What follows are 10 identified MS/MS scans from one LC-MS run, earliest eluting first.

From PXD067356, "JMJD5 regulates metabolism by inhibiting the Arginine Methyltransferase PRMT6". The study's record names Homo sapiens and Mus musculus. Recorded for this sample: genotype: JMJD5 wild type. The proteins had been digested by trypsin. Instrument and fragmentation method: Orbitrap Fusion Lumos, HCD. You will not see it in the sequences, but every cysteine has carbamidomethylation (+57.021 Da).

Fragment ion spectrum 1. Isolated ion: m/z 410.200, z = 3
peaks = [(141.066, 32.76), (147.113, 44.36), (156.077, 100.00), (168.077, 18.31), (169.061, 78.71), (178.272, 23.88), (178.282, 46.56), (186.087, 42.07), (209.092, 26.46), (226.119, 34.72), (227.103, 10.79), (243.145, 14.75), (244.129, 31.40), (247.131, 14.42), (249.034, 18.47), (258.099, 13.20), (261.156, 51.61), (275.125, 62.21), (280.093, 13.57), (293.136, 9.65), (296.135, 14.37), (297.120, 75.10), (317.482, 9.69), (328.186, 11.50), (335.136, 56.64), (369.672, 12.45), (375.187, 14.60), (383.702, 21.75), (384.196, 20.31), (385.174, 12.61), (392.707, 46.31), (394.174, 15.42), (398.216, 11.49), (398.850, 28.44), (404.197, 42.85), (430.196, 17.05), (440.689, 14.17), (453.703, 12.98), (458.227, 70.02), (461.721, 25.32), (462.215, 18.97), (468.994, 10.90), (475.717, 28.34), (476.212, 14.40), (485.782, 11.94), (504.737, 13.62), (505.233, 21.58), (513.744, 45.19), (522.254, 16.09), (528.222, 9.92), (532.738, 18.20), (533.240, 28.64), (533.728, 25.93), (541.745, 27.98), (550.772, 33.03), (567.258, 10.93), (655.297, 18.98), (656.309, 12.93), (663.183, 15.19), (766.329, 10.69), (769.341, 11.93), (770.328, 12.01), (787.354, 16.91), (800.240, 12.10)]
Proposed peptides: {"QGQMERTHNK": "secure, 99%"}
Chemical formula: C48H81N19O17S | Organism: Homo sapiens | Measured neutral mass: 1227.578 Da | Residues the ladder does not order: R6-T7
What each peak is:
147.113	y1
261.156	y2
398.216	y3
328.186	y5²⁺
392.707	y6²⁺
458.227	y7²⁺
522.254	y8²⁺
550.772	y9²⁺
186.087	b2
541.745	b9²⁺
243.145	y2-H2O
244.129	y2-NH3
383.702	y6-H2O²⁺
384.196	y6-NH3²⁺
513.744	y8-NH3²⁺
168.077	b2-H2O
169.061	b2-NH3
296.135	b3-H2O
297.120	b3-NH3
475.717	b8-H2O²⁺
476.212	b8-NH3²⁺
532.738	b9-H2O²⁺
404.197	precursor-H2O³⁺

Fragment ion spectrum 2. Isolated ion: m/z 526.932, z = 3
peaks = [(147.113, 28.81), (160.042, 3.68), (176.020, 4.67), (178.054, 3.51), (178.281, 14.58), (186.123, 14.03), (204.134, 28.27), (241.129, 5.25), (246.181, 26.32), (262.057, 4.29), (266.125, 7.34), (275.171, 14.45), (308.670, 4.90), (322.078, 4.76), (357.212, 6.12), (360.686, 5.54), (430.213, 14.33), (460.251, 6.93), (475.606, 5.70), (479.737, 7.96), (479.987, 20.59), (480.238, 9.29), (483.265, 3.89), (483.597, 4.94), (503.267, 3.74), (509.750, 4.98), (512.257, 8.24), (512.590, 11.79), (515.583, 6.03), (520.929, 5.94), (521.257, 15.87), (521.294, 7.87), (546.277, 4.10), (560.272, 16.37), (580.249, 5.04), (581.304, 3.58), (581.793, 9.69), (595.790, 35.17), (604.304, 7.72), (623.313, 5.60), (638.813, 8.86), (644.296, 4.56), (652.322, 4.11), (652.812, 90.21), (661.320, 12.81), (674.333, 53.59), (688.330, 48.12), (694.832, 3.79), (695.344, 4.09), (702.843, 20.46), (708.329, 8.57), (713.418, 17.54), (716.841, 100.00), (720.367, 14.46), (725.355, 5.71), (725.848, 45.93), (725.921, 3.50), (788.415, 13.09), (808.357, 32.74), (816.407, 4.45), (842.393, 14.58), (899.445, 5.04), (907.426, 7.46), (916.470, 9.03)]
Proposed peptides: {"TRAMRENPYANAGK": "secure, 99%"}
Chemical formula: C65H107N23O21S | Measured neutral mass: 1577.774 Da | Residues the ladder does not order: T1-R2, A3-R5, E6-N7
What each peak is:
147.113	y1
204.134	y2
275.171	y3
460.251	y5
623.313	y6
720.367	y7
360.686	y7²⁺
661.320	y12²⁺
308.670	b5²⁺
430.213	b7²⁺
560.272	b9²⁺
595.790	b10²⁺
652.812	b11²⁺
688.330	b12²⁺
716.841	b13²⁺
186.123	y2-H2O
241.129	b2-NH3
842.393	b7-NH3
644.296	b11-NH3²⁺
708.329	b13-NH3²⁺
520.929	precursor-H2O³⁺
521.257	precursor-NH3³⁺

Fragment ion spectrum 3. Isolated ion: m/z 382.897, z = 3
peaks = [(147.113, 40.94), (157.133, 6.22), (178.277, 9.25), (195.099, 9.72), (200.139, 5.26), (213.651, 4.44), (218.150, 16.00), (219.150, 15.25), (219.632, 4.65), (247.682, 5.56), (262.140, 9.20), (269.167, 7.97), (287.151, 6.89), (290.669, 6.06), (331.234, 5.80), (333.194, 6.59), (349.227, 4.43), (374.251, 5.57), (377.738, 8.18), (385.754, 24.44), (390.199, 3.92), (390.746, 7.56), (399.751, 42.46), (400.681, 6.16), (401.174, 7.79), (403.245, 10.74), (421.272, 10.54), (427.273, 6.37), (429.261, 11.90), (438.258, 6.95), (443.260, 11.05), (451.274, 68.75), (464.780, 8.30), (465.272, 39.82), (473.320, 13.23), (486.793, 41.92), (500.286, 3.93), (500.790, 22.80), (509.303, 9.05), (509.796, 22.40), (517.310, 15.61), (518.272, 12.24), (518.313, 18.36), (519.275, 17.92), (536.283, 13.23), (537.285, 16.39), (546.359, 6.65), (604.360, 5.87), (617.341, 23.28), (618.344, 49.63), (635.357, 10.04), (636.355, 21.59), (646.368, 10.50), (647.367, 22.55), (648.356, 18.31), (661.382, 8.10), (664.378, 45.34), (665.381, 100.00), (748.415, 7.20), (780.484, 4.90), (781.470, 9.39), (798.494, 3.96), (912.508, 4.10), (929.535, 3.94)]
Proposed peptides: {"LRRIASTMAK": "secure, 99%"}
Chemical formula: C48H91N17O13S | Measured neutral mass: 1145.669 Da | Residues the ladder does not order: L1-R3, I4-S6
What each peak is:
147.113	y1
218.150	y2
213.651	b3²⁺
349.227	b6²⁺
798.494	b7
399.751	b7²⁺
929.535	b8
465.272	b8²⁺
500.790	b9²⁺
200.139	y2-H2O
780.484	b7-H2O
781.470	b7-NH3
390.746	b7-H2O²⁺
912.508	b8-NH3

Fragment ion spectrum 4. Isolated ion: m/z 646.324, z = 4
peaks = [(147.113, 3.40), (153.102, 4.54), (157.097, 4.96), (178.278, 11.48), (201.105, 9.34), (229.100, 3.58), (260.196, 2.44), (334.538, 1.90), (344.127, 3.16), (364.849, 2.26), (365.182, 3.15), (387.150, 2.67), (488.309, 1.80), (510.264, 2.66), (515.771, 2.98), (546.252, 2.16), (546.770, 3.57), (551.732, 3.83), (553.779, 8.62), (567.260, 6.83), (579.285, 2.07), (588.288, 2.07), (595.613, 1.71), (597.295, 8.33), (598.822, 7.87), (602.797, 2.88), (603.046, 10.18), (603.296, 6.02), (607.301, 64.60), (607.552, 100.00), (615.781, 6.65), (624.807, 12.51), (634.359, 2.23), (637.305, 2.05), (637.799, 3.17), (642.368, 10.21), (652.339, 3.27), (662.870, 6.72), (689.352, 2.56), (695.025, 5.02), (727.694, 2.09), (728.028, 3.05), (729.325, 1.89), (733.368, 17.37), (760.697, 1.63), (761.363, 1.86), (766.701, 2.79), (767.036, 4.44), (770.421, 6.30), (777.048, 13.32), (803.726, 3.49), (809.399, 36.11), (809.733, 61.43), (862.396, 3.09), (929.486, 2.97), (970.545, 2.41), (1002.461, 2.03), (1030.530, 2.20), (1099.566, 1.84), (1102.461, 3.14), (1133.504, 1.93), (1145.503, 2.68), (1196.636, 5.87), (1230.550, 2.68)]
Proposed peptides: {"GVPMDQSSRGQDKPESLQPRQNK": "secure, 99%"}
Chemical formula: C105H176N36O38S | Organism: Homo sapiens | Measured neutral mass: 2581.267 Da | Residues the ladder does not order: G1-V2, S7-D12, P14-E15, P19-N22
What each peak is:
147.113	y1
642.368	y5
770.421	y6
970.545	y8
1196.636	y10
598.822	y10²⁺
662.870	y11²⁺
652.339	y17³⁺
695.025	y18³⁺
733.368	y19³⁺
777.048	y20³⁺
809.399	y21³⁺
607.301	y21⁴⁺
157.097	b2
567.260	b16³⁺
344.127	int(PMD)
607.552	y21⁴⁺+i
809.733	y21³⁺+i

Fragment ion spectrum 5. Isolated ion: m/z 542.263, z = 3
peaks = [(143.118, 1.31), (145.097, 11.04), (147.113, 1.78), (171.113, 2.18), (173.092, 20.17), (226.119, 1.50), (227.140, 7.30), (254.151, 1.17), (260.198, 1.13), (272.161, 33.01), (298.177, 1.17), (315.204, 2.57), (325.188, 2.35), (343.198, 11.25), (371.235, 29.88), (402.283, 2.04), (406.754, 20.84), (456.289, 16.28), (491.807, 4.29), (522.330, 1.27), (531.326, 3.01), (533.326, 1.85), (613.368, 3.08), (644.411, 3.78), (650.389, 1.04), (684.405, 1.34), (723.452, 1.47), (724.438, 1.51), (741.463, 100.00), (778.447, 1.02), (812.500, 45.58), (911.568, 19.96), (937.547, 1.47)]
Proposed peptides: {"EKSDEEEQQYVIK": "probable, 90%"}
Chemical formula: C69H109N17O28 | Organism: Homo sapiens | Measured neutral mass: 1623.767 Da | Residues the ladder does not order: E1-S3, D4-E7, Y10-V11
What each peak is:
147.113	y1
260.198	y2
522.330	y4
650.389	y5
778.447	y6
173.092	b3²⁺

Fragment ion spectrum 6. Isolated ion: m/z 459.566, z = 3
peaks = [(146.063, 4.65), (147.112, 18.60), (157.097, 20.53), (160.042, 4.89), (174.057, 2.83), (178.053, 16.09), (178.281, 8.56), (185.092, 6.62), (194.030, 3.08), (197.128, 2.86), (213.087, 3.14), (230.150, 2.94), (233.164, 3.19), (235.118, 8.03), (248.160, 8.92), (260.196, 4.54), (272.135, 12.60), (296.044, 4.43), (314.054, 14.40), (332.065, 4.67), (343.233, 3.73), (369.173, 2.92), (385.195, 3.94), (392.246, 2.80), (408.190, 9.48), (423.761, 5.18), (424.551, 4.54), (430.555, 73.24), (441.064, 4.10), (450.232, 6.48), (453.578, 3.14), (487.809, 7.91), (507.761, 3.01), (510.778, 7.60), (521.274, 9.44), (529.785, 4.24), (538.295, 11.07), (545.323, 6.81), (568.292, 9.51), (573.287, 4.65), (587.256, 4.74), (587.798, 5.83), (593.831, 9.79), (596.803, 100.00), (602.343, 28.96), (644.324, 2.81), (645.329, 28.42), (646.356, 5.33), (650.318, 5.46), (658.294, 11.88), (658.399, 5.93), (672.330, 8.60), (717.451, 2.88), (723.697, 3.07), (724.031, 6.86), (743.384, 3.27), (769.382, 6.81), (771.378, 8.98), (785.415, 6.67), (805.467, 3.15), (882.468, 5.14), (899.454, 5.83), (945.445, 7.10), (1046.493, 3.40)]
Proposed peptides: {"SPGDRLTEICTK": "secure, 99%"}
Chemical formula: C56H97N17O21S | Organism: Homo sapiens | Measured neutral mass: 1375.676 Da | Residues the ladder does not order: R5-T7
What each peak is:
147.112	y1
248.160	y2
408.190	y3
521.274	y4
650.318	y5
510.778	y8²⁺
568.292	y9²⁺
596.803	y10²⁺
645.329	y11²⁺
430.555	y11³⁺
185.092	b2
230.150	y2-H2O
587.798	y10-H2O²⁺
157.097	a2

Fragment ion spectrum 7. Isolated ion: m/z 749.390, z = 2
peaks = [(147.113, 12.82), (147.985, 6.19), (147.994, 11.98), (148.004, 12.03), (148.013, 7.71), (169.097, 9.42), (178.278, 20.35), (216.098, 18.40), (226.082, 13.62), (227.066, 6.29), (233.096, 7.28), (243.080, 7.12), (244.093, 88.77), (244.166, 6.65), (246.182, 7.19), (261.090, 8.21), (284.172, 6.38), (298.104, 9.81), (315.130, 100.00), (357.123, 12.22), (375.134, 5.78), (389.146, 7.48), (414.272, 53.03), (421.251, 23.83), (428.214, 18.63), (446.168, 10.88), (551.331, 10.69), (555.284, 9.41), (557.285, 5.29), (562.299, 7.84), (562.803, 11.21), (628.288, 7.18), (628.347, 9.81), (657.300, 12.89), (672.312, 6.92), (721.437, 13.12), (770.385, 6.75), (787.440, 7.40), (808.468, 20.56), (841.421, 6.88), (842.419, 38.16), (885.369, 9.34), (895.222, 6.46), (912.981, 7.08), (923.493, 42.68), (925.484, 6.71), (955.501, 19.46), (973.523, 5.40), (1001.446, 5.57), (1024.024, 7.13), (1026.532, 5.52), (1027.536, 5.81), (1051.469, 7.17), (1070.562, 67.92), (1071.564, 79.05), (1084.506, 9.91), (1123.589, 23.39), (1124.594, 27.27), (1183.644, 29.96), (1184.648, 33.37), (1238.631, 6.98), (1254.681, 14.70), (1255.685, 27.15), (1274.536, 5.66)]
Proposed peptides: {"NEALFDSGLHPAVK": "secure, 99%"}
Chemical formula: C67H104N18O21 | Measured neutral mass: 1496.765 Da | Residues the ladder does not order: N1-E2, G8-L9, P11-A12
What each peak is:
147.113	y1
246.182	y2
414.272	y4
551.331	y5
721.437	y7
808.468	y8
923.493	y9
1070.562	y10
1183.644	y11
1254.681	y12
244.093	b2
315.130	b3
428.214	b4
1084.506	b10
226.082	b2-H2O
227.066	b2-NH3
298.104	b3-NH3
216.098	a2
169.097	int(PA)
1071.564	y10+i
1184.648	y11+i

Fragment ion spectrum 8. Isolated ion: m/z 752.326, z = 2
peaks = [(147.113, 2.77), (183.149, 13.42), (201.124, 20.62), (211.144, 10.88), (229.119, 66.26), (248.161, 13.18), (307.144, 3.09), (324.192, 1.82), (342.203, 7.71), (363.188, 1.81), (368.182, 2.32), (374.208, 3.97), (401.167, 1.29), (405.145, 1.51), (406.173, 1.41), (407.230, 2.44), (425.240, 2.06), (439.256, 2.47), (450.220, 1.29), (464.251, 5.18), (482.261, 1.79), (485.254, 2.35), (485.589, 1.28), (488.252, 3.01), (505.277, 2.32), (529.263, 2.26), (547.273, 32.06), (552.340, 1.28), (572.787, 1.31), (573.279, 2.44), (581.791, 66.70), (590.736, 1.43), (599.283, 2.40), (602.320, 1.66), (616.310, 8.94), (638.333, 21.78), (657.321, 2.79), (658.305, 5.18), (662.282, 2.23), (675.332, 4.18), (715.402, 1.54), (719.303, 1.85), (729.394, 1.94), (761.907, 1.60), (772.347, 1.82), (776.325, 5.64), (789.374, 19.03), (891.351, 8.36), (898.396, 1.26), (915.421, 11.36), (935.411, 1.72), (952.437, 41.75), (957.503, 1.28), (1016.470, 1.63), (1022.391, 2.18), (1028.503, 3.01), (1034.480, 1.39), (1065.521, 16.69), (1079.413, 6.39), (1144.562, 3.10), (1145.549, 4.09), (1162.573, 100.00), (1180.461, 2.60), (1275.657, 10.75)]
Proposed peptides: {"(pyro)-QLVTGMDGGPEECK": "probable, 90%"}
Chemical formula: C61H98N16O24S2 | Organism: Homo sapiens | Measured neutral mass: 1502.637 Da | Residues the ladder does not order: Q1-V3, P10-E12
What each peak is:
147.113	y1
307.144	y2
662.282	y5
719.303	y6
776.325	y7
891.351	y8
1022.391	y9
1079.413	y10
1180.461	y11
590.736	y11²⁺
324.192	b3
425.240	b4
482.261	b5
407.230	b4-H2O
464.251	b5-H2O
Apparently also in the isolation window: VELPLYNQPSDTK, charge 2, m/z 752.39; its peaks: b2 229.119, y2 248.161, b3 342.203, y3 363.188, b4 439.256, y4 450.220, y5 547.273, b5 552.340, y6 675.332, b6 715.402, y7 789.374, y8 952.437, b8 957.503, y9 1065.521, y10 1162.573, y11 1275.657

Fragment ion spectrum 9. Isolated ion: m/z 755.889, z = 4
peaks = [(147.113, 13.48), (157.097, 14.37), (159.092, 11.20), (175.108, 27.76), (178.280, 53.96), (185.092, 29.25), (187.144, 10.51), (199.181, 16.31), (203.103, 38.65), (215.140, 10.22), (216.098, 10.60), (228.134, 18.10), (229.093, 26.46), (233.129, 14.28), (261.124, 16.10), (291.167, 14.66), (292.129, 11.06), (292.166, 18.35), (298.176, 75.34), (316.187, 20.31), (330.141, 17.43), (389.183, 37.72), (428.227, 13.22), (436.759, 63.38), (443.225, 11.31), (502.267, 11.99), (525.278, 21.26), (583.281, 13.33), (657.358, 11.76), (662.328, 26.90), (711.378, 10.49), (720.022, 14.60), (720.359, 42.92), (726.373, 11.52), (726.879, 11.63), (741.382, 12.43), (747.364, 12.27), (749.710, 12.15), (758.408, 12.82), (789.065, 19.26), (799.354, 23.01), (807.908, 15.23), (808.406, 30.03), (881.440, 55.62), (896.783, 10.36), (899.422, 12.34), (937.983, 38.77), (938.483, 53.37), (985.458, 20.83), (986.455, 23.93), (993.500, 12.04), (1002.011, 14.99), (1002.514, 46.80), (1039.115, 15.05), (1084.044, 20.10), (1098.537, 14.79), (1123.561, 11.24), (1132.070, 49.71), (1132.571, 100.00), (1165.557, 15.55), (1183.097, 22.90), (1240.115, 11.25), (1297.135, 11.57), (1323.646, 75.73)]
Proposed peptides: {"TTIINNTPYQIFYKPQLSVCNPHSGK": "secure, 99%"}
Chemical formula: C136H210N36O40S | Organism: Homo sapiens | Measured neutral mass: 3019.527 Da | Residues the ladder does not order: I4-N6, P8-Y9, P15-Q16, S18-V19, C20-N21, S24-G25
What each peak is:
147.113	y1
291.167	y3
428.227	y4
525.278	y5
799.354	y7
985.458	y9
1098.537	y10
1323.646	y12
662.328	y12²⁺
726.373	y13²⁺
807.908	y14²⁺
881.440	y15²⁺
937.983	y16²⁺
1002.011	y17²⁺
1132.070	y19²⁺
203.103	b2
316.187	b3
657.358	b6
758.408	b7
993.500	y17-NH3²⁺
1123.561	y19-NH3²⁺
185.092	b2-H2O
298.176	b3-H2O
741.382	b7-NH3
1183.097	b20-NH3²⁺
1240.115	b21-NH3²⁺
175.108	a2
187.144	int(TI-CO)
215.140	int(TI)
216.098	int(NT)
228.134	int(IN)
229.093	int(NN)
233.129	int(PY-CO)
261.124	int(PY)
292.129	int(YQ)
292.166	int(YK)
330.141	int(NNT)
389.183	int(PYQ)
443.225	int(INNT)
502.267	int(PYQI)
726.879	y13²⁺+i
938.483	y16²⁺+i
986.455	y9+i
1132.571	y19²⁺+i

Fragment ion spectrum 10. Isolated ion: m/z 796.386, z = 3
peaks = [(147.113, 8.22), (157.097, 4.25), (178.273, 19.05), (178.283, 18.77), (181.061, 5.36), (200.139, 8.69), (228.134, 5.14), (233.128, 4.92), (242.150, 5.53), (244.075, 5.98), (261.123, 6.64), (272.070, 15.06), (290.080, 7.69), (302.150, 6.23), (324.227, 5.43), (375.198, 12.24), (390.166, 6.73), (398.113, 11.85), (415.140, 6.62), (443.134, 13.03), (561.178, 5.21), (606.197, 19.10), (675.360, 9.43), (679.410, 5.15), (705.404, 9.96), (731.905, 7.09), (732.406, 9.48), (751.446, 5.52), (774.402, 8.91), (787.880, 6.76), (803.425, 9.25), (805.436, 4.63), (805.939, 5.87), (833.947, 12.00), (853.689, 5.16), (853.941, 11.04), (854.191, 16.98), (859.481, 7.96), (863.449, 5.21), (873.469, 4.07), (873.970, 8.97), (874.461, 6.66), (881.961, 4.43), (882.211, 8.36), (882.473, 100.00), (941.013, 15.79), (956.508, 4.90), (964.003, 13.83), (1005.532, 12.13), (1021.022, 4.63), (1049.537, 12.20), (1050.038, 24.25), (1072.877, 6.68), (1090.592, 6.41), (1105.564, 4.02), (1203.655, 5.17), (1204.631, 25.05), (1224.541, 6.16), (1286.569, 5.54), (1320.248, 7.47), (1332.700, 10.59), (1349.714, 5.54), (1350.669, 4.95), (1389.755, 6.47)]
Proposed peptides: {"ECGNYPGFLTILRATGFDGGNK": "probable, 90%"}
Chemical formula: C105H159N29O33S | Measured neutral mass: 2386.136 Da | Residues the ladder does not order: E1-C2, T10-D18, G19-N21
What each peak is:
147.113	y1
375.198	y4
1349.714	y13
675.360	y13²⁺
731.905	y14²⁺
805.436	y15²⁺
833.947	y16²⁺
882.473	y17²⁺
964.003	y18²⁺
1021.022	y19²⁺
1049.537	y20²⁺
290.080	b2
873.469	y17-H2O²⁺
272.070	b2-H2O
443.134	b4-H2O
606.197	b5-H2O
233.128	int(YP-CO)
261.123	int(YP)
302.150	int(PGF)
732.406	y14²⁺+i
805.939	y15²⁺+i
1050.038	y20²⁺+i